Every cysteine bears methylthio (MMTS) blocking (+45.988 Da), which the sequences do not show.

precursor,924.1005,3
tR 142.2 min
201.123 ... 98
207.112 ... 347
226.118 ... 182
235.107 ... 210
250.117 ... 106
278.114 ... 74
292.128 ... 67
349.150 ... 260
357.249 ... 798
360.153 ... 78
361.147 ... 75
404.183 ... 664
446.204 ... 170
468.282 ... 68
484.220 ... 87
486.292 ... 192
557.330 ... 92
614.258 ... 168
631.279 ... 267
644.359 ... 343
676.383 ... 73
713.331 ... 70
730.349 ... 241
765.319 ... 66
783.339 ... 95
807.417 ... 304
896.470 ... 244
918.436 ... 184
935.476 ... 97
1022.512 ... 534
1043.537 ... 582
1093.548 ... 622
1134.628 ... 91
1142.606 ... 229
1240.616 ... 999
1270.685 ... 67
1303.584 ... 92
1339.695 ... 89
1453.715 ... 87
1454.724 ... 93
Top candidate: SFNYTSTPQGYANVFASQYSAEPLK
Estimated confidence: confident
PTMs: none; Elemental formula: C126H180N30O41; Calculated mass: 2769.2922 Da; Precursor error: -4.5 ppm; Share of listed intensity explained: 67%; Backbone bonds with an ion: 13 of 24; From protein: Nucleoporin NUP157 (NUP157, P40064); Organism: Saccharomyces cerevisiae; Residues the ladder does not order: S1-F2, Y4-A12, P23-K25
What each peak is: 207.11 (a2), 226.12 (internal PQ), 235.11 (b2), 250.12 (internal NY-CO), 278.11 (internal NY), 292.13 (internal QY), 349.15 (b3), 357.25 (y3), 446.20 (internal PQGY), 468.28 (y4-H2O), 486.29 (y4), 557.33 (y5), 631.28 (internal PQGYAN), 644.36 (y6), 807.42 (y7), 918.44 (p-NH3+++), 935.48 (y8), 1022.51 (y9), 1093.55 (y10), 1240.62 (y11), 1339.70 (y12), 1453.72 (y13), 1454.72 (y13 isotope)

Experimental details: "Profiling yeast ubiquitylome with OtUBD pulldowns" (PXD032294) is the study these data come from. Sampled organism(s): Saccharomyces cerevisiae. Sample conditions: material: whole cell lysate, affinity pulldown eluate; medium: YPD; time: mid-exponential phase. Proteolysis was carried out with trypsin. Spectra from Q Exactive.